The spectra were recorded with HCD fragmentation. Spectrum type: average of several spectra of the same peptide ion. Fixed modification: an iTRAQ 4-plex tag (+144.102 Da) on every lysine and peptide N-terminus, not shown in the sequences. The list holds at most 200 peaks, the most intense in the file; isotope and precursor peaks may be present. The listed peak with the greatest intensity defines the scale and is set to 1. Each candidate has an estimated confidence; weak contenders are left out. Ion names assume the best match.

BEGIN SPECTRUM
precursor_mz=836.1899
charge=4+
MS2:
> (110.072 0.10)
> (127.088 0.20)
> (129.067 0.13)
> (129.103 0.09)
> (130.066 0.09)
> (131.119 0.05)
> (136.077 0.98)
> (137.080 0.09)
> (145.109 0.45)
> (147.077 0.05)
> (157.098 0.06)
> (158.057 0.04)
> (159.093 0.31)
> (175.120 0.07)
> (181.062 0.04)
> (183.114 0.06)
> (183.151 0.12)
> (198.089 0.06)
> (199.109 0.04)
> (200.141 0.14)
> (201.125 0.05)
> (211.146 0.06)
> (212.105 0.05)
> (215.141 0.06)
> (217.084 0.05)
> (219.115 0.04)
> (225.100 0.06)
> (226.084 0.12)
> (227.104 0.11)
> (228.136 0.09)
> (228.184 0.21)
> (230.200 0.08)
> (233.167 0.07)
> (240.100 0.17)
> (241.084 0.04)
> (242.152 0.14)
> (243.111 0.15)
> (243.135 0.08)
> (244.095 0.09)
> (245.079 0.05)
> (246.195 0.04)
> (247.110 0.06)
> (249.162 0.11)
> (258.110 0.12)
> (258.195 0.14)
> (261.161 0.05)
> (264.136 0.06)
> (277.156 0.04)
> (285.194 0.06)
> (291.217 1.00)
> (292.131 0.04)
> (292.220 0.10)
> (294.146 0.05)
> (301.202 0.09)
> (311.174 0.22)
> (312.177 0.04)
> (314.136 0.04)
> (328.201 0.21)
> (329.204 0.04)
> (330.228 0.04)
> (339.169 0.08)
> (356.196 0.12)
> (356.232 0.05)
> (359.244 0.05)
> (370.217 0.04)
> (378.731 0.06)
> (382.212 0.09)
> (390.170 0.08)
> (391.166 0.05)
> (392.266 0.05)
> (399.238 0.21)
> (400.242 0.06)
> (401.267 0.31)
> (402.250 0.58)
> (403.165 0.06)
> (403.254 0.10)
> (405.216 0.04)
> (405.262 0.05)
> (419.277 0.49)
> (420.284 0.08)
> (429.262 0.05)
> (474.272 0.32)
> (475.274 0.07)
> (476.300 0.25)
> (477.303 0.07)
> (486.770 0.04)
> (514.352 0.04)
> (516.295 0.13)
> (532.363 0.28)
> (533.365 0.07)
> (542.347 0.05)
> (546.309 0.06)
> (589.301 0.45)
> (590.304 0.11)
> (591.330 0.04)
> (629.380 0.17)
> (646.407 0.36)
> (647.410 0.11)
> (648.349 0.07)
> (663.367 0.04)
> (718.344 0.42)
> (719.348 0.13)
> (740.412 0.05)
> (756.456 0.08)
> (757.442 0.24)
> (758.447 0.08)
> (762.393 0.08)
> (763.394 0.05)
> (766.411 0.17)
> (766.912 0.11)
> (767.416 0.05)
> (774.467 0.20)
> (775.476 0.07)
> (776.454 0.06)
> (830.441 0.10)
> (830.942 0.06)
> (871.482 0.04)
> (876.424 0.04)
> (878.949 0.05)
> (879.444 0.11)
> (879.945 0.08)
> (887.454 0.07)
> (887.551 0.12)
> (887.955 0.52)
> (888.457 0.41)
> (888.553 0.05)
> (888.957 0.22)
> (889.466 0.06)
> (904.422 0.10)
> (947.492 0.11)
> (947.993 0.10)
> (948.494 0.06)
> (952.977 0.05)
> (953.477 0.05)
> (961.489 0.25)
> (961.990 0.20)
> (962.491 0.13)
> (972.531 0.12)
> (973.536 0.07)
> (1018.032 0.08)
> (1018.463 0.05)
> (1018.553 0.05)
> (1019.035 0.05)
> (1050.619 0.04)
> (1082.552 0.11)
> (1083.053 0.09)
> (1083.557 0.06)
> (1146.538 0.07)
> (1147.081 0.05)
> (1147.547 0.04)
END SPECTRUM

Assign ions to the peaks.
  136.08 immonium Y
  137.08 immonium Y 13C
  145.11 tag ion
  159.09 immonium W
  200.14 internal-NI-CO
  215.14 internal-IE-CO
  217.08 internal-TD
  228.14 internal-NI
  230.20 a1+
  233.17 internal-FI-CO
  240.10 internal-EQ-H2O
  242.15 internal-QL
  243.11 internal-NQ
  243.14 internal-IE
  244.10 internal-QD
  245.08 internal-DE
  249.16 internal-YL-CO
  258.11 internal-EQ
  258.20 b1+
  261.16 internal-FI
  264.14 internal-QY-CO
  277.16 internal-YL
  291.22 y1+
  292.13 internal-QY
  292.22 y1+ 13C
  356.20 internal-NQL
  359.24 b2+
  391.17 internal-QDF
  401.27 y2-H2O+
  402.25 y2-NH3+
  403.25 y2-NH3+ 13C
  405.22 internal-QYL
  419.28 y2+
  420.28 y2+ 13C
  474.27 b3+
  475.27 b3+ 13C
  514.35 y3-H2O+
  516.30 internal-KQD
  532.36 y3+
  533.37 y3+ 13C
  589.30 b4+
  590.30 b4+ 13C
  629.38 y4-NH3+
  646.41 y4+
  647.41 y4+ 13C
  663.37 internal-KQDF
  718.34 b5+
  719.35 b5+ 13C
  757.44 y5-NH3+
  758.45 y5-NH3+ 13C
  766.41 b10++
  766.91 b10++ 13C
  767.42 b10++ 13C2
  774.47 y5+
  775.48 y5+ 13C
  830.44 b11++
  830.94 b11++ 13C
  876.42 a6+
  878.95 b12-H2O++
  879.44 b12-NH3++
  879.95 b12-NH3++ 13C
  887.55 y6+
  887.96 b12++
  888.46 b12++ 13C
  888.55 y6+ 13C
  888.96 b12++ 13C2
  889.47 b12++ 13C3
  904.42 b6+
  952.98 b13-NH3++
  953.48 b13-NH3++ 13C
  961.49 b13++
  961.99 b13++ 13C
  962.49 b13++ 13C2
  1018.03 b14++
  1018.46 b7+
  1050.62 y7+
  1082.55 b15++
  1083.05 b15++ 13C
  1083.56 b15++ 13C2
  1146.54 b8+
  1147.55 b8+ 13C

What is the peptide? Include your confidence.
LTDDEWNQLKQDFIEQYLQNIQK (confidence 99%)

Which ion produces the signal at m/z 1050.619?
The peak at m/z 1050.619 is assigned to y7+, which represents the last 7 residues (YLQNIQK), charge 1+.

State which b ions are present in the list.
b1, b2, b3, b4, b5, b6, b7, b8, b10, b11, b12, b13, b14 and b15.

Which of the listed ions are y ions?
y1, y2, y3, y4, y5, y6 and y7.